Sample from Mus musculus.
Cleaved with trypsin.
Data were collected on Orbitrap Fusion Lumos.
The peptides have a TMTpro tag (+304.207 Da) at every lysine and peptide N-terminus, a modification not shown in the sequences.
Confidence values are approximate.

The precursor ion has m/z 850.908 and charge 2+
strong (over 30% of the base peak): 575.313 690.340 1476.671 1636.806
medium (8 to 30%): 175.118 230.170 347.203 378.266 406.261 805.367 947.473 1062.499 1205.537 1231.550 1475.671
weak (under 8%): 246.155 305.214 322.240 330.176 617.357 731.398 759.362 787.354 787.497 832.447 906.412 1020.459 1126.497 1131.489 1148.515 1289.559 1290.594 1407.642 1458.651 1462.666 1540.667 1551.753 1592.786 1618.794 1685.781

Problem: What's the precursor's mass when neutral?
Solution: 1699.801 Da, calculated as (m/z − 1.00728) × 2.

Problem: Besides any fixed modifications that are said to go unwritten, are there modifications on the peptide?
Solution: Yes, this peptide carries oxidation on M2 and deamidation on N6.

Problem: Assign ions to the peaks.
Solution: 175.12 [y1] | 246.16 [y2] | 347.20 [y3] | 575.31 [y5] | 690.34 [y6] | 805.37 [y7] | 906.41 [y8] | 1020.46 [y9] | 1148.52 [y10] | 406.26 [b1] | 1126.50 [b7] | 330.18 [y3-NH3] | 787.35 [y7-H2O] | 1131.49 [y10-NH3] | 1231.55 [y11-CH4SO] | 617.36 [b3-CH4SO] | 731.40 [b4-CH4SO] | 832.45 [b5-CH4SO] | 947.47 [b6-CH4SO] | 1062.50 [b7-CH4SO] | 378.27 [a1] | 305.21 [tag ion]

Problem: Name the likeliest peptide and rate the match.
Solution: TM[Oxidation]QNTN[Deamidated]DVETAR (confidence 99%)

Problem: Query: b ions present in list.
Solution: b1 and b7.